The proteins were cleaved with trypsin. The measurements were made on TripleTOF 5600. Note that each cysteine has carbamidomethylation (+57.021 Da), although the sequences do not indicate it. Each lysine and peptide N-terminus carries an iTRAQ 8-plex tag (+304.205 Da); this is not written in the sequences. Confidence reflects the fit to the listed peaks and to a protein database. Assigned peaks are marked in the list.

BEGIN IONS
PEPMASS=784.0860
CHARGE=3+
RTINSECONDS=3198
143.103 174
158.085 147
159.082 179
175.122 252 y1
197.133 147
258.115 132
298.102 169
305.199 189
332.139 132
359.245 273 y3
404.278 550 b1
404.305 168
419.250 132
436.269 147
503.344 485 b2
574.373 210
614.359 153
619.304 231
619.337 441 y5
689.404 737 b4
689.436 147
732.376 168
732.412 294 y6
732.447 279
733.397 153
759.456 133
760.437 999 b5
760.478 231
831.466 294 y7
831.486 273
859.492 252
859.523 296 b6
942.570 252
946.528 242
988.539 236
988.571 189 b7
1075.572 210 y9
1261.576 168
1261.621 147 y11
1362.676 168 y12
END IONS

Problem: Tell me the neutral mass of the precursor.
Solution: 2349.236 Da = 3 × (m/z − 1.00728).

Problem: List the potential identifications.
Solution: VVADAVETGEEDVIMEALR
Certainty: 99%
Other possibilities: nothing close